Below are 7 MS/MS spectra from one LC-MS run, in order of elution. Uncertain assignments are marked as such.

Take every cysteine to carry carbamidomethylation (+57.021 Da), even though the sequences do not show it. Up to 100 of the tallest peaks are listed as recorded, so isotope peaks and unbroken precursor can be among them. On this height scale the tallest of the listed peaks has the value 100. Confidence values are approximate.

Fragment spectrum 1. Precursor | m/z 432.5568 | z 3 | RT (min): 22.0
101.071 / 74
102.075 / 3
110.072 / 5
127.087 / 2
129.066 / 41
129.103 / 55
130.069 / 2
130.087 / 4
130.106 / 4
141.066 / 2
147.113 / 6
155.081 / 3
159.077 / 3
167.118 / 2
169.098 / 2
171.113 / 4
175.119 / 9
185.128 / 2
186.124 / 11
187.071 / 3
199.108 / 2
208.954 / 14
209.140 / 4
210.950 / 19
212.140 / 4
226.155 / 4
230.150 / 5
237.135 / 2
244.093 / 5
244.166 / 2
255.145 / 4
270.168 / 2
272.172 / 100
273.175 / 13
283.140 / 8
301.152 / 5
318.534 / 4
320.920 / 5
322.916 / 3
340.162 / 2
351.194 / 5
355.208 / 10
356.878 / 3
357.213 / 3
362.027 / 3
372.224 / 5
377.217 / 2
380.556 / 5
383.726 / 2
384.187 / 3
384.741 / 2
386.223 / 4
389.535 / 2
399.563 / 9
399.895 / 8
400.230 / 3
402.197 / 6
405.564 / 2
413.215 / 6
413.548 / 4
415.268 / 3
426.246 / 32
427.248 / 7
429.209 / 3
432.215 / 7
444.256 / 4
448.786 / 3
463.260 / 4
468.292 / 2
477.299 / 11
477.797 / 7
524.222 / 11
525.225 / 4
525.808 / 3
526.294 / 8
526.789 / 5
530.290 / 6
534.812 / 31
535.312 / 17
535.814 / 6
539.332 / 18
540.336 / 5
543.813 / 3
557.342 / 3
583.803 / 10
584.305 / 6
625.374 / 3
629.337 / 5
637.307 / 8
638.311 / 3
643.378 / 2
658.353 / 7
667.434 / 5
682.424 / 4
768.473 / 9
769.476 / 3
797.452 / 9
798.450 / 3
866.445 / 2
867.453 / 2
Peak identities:
- 272.17: y2
- 101.07: a2
- 129.07: b2
- 426.25: y4-H3PO4
- 534.81: y10-H3PO4++
- 539.33: y5-H3PO4
- 535.31: y10-H3PO4++ iso1
- 273.18: y2 iso1
- 477.30: y9-H3PO4++
- 186.12: int(GK)
- 524.22: y4
- 583.80: y10++
- 355.21: y3-H3PO4
- 768.47: y7-H3PO4
- 175.12: y1
- 399.56: parent-H3PO4+++
- 637.31: y5
- 399.90: parent-H3PO4+++ iso1
- 658.35: b7
- 427.25: y4-H3PO4 iso1
- 477.80: y9-H3PO4++ iso1
- 413.22: y11+++
- 402.20: int(DGKT)
- 535.81: y10-H3PO4++ iso2
- 584.31: y10++ iso1
- 230.15: int(KT)
- 540.34: y5-H3PO4 iso1
- 244.09: b3
- 351.19: y9+++
- 301.15: int(DGK)
- 255.15: y2-NH3
- 212.14: int(KT-H2O)
- 386.22: b8++
- 413.55: y11+++ iso1
- 463.26: b10-H3PO4++
- 525.23: y4 iso1
- 187.07: int(AD)
- 415.27: int(GKTK)
- 769.48: y7-H3PO4 iso1
- 429.21: b5
- 448.79: y8-H3PO4++
- 159.08: int(AD-CO)
- 400.23: parent-H3PO4+++ iso2
- 102.08: a2 iso1
- 638.31: y5 iso1
- 867.45: y7 iso1
- 377.22: b8-H2O++
- 384.74: y7-H3PO4++
- 130.07: b2 iso1
- 389.54: y10+++
- 270.17: y5-H3PO4++
- 866.45: y7
- 185.13: int(IA)
Top hit: GADGKTKIAT(ph)PR as its M+1 isotope
Reliability: confident, 99%
Bond coverage: 8 of 11 | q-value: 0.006 | Protein's organism: Homo sapiens | Residues whose order the peaks leave open: G4-K5, T6-K7, A9-T10

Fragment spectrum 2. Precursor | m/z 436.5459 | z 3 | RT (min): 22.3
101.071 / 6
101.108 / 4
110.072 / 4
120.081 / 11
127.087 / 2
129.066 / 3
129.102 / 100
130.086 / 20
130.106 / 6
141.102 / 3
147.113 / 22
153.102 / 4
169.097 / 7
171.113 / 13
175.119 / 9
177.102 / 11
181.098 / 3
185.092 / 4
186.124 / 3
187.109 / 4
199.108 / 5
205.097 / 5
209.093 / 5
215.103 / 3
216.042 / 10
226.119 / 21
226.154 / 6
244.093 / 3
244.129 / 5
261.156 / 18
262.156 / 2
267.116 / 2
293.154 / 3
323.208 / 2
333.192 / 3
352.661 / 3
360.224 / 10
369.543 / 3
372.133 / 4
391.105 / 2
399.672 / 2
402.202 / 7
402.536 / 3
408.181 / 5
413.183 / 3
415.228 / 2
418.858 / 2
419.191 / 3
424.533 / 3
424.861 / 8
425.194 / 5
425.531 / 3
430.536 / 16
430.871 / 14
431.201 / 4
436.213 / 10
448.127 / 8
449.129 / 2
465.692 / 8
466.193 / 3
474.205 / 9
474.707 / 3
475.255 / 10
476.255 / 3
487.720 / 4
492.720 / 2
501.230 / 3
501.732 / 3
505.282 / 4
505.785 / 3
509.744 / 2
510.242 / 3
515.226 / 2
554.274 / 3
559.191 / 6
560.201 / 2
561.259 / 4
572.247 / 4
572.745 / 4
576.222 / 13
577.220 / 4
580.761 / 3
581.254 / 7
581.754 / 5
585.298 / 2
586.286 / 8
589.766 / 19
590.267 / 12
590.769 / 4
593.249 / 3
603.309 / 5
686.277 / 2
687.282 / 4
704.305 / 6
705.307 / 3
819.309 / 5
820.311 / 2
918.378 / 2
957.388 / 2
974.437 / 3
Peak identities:
- 129.10: y1-H2O
- 147.11: y1
- 130.09: y1-NH3
- 589.77: y9++
- 261.16: y2
- 430.54: parent-NH3+++
- 430.87: parent-NH3+++ iso1
- 576.22: b4
- 590.27: y9++ iso1
- 177.10: int(GF-CO)
- 120.08: imm. F
- 436.21: parent+++
- 475.26: y4
- 216.04: imm. Y(ph)
- 360.22: y3
- 474.21: b7++
- 448.13: int(GFY(ph))
- 586.29: y5-NH3
- 465.69: b7-NH3++
- 581.25: y9-NH3++
- 169.10: b2-NH3
- 130.11: y1-H2O iso1
- 101.07: imm. Q
- 559.19: b4-NH3
- 244.13: y2-NH3
- 581.75: y9-NH3++ iso1
- 205.10: int(GF)
- 408.18: b6-NH3++
- 603.31: y5
- 187.11: int(DV-CO)
- 372.13: int(Y(ph)K)
- 572.75: b9-NH3++ iso1
- 487.72: y7++
- 561.26: y8++
- 101.11: a1
- 431.20: parent-NH3+++ iso2
- 577.22: b4 iso1
- 590.77: y9++ iso2
- 572.25: b9-NH3++
- 474.71: b7++ iso1
- 333.19: b3
- 293.15: y5-H2O++
- 476.26: y4 iso1
- 215.10: int(DV)
- 186.12: b2
- 244.09: int(QD)
- 974.44: y7
- 352.66: b5++
- 466.19: b7-NH3++ iso1
- 580.76: b9++
- 515.23: b8-NH3++
- 585.30: y5-H2O
- 391.11: int(FY(ph))
- 449.13: int(GFY(ph)) iso1
Top hit: KGFY(ph)KQDVNK as its M+1 isotope
Reliability: confident, 99%
Bond coverage: 9 of 9 | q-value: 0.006 | Protein's organism: Homo sapiens | Residues whose order the peaks leave open: none

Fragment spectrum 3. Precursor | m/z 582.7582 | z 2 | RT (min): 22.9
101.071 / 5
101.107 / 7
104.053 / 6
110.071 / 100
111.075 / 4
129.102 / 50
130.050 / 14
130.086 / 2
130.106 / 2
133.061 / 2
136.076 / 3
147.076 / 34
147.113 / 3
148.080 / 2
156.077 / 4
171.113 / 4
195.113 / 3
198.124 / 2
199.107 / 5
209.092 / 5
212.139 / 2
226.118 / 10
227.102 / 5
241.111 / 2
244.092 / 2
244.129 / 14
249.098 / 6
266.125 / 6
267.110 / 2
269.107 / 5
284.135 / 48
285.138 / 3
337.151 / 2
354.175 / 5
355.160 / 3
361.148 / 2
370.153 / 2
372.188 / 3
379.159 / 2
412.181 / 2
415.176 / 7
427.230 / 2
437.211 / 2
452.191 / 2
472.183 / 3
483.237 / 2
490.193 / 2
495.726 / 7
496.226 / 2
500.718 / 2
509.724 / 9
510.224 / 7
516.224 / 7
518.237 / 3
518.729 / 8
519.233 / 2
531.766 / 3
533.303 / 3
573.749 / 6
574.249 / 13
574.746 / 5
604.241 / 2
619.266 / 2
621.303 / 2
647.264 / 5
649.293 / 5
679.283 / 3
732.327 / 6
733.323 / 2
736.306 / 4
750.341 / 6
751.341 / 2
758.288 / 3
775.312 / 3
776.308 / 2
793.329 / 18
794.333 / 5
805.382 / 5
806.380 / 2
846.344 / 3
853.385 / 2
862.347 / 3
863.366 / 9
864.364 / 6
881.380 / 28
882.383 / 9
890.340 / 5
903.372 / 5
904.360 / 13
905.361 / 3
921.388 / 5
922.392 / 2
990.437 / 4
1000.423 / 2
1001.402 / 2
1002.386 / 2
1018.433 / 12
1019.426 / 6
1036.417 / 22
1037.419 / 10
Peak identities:
- 110.07: imm. H
- 284.14: y2
- 147.08: y1
- 881.38: b8
- 1036.42: y9
- 793.33: y7
- 130.05: y1-NH3
- 244.13: b2
- 574.25: parent-NH3++
- 904.36: y8-NH3
- 1018.43: b9
- 226.12: b2-H2O
- 1037.42: y9 iso1
- 882.38: b8 iso1
- 509.72: b9++
- 863.37: b8-H2O
- 415.18: y3
- 101.11: a1
- 516.22: y4
- 510.22: b9++ iso1
- 750.34: b7
- 864.36: b8-H2O iso1
- 266.13: y2-H2O
- 573.75: parent-H2O++
- 732.33: b7-H2O
- 104.05: imm. M
- 227.10: b2-NH3
- 921.39: y8
- 794.33: y7 iso1
- 101.07: imm. Q
- 649.29: b6
- 903.37: y8-H2O
- 574.75: parent-NH3++ iso1
- 269.11: int(MH)
- 354.18: b3-H2O
- 736.31: y6
- 111.08: imm. H iso1
- 136.08: imm. Y
- 905.36: y8-NH3 iso1
- 679.28: y5
- 285.14: y2 iso1
- 775.31: y7-H2O
- 355.16: b3-NH3
- 372.19: b3
- 370.15: int(TMH)
- 244.09: int(DQ)
- 922.39: y8 iso1
- 452.19: y8-H2O++
- 241.11: int(MH-CO)
- 751.34: b7 iso1
- 853.39: a8
- 379.16: int(GGYT)
- 621.30: a6
- 267.11: y2-NH3
- 148.08: y1 iso1
- 500.72: b9-H2O++
- 1000.42: b9-H2O
- 412.18: b4-NH3
Top hit: KDQGGYTMHQ
Reliability: confident, 99%
Bond coverage: 9 of 9 | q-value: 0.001 | Protein's organism: Homo sapiens | Termini: one end was not made by the enzyme | Residues whose order the peaks leave open: none

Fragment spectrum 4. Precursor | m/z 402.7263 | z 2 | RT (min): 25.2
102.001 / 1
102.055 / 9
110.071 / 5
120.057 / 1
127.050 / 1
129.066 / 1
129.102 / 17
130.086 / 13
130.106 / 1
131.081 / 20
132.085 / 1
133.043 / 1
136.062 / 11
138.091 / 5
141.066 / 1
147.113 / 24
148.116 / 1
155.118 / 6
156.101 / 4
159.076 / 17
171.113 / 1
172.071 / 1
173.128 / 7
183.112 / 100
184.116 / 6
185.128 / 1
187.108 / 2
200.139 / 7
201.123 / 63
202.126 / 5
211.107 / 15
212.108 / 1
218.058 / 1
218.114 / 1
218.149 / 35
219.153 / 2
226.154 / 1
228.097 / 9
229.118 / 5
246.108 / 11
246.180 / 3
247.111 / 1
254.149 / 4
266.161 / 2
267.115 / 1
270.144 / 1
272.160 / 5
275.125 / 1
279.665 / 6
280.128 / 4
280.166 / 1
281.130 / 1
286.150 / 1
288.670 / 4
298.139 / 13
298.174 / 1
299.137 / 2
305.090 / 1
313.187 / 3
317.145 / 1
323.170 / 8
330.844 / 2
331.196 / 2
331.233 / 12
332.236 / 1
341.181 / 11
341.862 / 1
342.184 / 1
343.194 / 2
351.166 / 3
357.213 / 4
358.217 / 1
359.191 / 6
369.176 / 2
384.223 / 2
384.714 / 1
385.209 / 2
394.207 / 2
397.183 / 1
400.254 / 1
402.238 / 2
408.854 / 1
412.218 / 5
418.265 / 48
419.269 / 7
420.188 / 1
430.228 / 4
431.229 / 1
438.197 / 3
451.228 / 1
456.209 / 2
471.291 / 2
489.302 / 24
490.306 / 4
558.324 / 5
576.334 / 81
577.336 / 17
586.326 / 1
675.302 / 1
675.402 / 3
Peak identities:
- 576.33: y6
- 201.12: a2
- 418.27: y4
- 218.15: y2
- 147.11: y1
- 489.30: y5
- 131.08: int(SA-CO)
- 577.34: y6 iso1
- 129.10: y1-H2O
- 159.08: int(SA)
- 211.11: b2-H2O
- 130.09: y1-NH3
- 298.14: b3-H2O
- 331.23: y3
- 246.11: int(SAS)
- 102.06: a1
- 228.10: int(SAS-H2O)
- 419.27: y4 iso1
- 200.14: y2-H2O
- 279.67: y6-H2O++
- 359.19: int(SASL)
- 229.12: b2
- 272.16: int(ASL)
- 202.13: a2 iso1
- 558.32: y6-H2O
- 288.67: y6++
- 490.31: y5 iso1
- 254.15: int(ASL-H2O)
- 675.40: y7
- 456.21: b5-H2O
- 219.15: y2 iso1
- 187.11: int(VS)
- 343.19: int(ASLA)
- 471.29: y5-H2O
- 369.18: b4-H2O
- 400.25: y4-H2O
- 148.12: y1 iso1
- 280.17: y6-H2O++ iso1
- 185.13: int(LA)
- 332.24: y3 iso1
- 141.07: int(SA-H2O)
- 247.11: int(SAS) iso1
- 130.11: y1-H2O iso1
- 132.09: int(SA-CO) iso1
Top hit: EVSASLAK
Reliability: confident, 99%
Bond coverage: 7 of 7 | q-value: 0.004 | Protein's organism: Homo sapiens | Termini: one end was not made by the enzyme | Residues whose order the peaks leave open: none

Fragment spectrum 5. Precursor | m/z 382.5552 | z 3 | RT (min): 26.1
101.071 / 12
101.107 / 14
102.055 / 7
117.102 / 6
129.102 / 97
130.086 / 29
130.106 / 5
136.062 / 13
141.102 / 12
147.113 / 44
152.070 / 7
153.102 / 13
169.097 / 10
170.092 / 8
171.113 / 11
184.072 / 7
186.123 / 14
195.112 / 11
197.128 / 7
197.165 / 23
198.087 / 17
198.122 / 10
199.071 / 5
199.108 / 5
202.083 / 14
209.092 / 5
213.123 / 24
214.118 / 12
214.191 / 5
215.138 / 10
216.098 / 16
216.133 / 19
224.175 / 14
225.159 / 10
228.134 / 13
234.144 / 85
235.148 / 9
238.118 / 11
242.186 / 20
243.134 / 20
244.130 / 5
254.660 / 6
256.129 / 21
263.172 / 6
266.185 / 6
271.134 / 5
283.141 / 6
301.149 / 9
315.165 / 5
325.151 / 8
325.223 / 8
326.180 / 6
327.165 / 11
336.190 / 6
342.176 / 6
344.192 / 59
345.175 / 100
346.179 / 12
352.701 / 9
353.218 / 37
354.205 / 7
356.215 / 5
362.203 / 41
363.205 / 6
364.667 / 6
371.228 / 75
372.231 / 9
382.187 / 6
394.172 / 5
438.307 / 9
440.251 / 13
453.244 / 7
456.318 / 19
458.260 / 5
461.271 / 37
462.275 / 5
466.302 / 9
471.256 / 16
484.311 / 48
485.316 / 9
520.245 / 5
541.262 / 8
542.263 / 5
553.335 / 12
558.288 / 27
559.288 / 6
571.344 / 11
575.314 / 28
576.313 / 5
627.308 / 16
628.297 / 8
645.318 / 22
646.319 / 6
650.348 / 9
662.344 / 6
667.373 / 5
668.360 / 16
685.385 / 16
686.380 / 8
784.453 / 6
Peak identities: nothing assigned
Top hit: no peptide assigned

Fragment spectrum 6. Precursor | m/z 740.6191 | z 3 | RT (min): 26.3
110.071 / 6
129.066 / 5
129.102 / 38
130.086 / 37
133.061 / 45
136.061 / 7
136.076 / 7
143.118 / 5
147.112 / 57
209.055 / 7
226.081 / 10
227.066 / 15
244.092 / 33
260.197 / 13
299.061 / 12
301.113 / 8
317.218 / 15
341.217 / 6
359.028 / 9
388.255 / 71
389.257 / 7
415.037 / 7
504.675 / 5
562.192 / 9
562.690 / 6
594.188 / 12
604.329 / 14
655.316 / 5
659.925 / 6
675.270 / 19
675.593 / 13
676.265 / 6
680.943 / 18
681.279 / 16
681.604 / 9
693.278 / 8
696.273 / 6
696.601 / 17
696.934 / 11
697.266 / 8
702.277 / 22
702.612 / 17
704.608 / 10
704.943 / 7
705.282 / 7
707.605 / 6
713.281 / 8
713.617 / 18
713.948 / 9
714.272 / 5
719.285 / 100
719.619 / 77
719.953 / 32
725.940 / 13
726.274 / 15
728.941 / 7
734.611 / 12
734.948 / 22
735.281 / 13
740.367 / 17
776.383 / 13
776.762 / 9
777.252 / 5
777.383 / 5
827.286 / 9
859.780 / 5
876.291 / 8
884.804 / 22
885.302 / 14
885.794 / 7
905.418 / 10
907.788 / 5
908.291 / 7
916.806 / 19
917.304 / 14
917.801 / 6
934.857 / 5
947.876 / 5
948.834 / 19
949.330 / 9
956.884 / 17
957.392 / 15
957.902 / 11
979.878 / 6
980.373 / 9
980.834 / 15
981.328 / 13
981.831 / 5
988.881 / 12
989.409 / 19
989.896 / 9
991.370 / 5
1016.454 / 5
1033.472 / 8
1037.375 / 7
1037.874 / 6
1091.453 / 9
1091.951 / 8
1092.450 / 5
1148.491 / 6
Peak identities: nothing assigned
Top hit: none found

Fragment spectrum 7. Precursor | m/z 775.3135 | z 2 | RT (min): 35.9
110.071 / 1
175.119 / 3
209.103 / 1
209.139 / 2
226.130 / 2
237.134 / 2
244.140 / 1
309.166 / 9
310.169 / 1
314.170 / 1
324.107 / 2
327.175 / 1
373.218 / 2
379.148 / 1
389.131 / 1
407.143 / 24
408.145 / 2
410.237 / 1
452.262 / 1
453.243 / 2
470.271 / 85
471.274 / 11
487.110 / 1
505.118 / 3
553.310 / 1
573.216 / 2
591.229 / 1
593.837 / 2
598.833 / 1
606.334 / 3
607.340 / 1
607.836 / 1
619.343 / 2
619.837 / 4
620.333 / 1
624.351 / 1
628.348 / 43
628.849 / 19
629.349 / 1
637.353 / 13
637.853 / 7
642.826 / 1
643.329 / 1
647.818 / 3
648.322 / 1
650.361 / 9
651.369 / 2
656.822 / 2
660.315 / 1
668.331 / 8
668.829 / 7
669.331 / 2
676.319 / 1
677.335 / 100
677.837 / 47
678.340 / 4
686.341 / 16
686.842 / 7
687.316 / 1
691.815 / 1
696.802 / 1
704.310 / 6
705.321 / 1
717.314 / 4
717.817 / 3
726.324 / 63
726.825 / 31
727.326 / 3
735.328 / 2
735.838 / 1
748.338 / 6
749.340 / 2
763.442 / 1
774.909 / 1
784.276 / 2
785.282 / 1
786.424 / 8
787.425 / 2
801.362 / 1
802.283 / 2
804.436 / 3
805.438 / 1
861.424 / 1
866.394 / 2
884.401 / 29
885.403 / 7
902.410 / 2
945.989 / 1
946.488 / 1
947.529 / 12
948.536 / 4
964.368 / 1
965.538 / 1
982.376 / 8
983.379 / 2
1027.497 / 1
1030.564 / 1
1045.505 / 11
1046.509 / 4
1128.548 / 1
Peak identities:
- 470.27: y4
- 726.32: parent-H3PO4++
- 726.83: parent-H3PO4++ iso1
- 407.14: b3-H3PO4
- 947.53: y9-H3PO4
- 471.27: y4 iso1
- 1045.51: y9
- 650.36: y6-H3PO4
- 982.38: b8-H3PO4
- 748.34: y6
- 704.31: b6-H3PO4
- 1046.51: y9 iso1
- 948.54: y9-H3PO4 iso1
- 175.12: y1
- 727.33: parent-H3PO4++ iso2
- 505.12: b3
- 983.38: b8-H3PO4 iso1
- 324.11: b2
- 651.37: y6-H3PO4 iso1
- 408.15: b3-H3PO4 iso1
- 784.28: b6-H2O
- 453.24: y4-NH3
- 373.22: y3
- 802.28: b6
- 226.13: b2-H3PO4
- 749.34: y6 iso1
- 452.26: y4-H2O
- 642.83: y11-H3PO4++
- 553.31: y5-H3PO4
- 1027.50: y9-H2O
- 763.44: y7-H3PO4
- 691.82: y11++
- 785.28: b6-H2O iso1
- 1128.55: y10-H3PO4
- 591.23: b5-H3PO4
- 861.42: y7
- 487.11: b3-H2O
- 801.36: b7-H3PO4
- 643.33: y11-H3PO4++ iso1
Top hit: S(ph)RT(ph)PSLPT(ph)PPTR
Reliability: confident, 99%
Bond coverage: 8 of 11 | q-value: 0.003 | Protein's organism: Homo sapiens | Residues whose order the peaks leave open: P4-S5, P7-T8, P10-T11

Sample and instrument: The sample comes from Homo sapiens. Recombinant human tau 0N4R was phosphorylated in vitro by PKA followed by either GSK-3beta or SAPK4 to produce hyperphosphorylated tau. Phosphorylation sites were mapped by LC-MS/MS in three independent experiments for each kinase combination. Conditions of this sample: material: recombinant tau 0N4R protein; genotype: wild type tau; treatment: PKA then SAPK4 phosphorylation. Cleavage enzyme: trypsin. The experiment used Q Exactive as its mass spectrometer.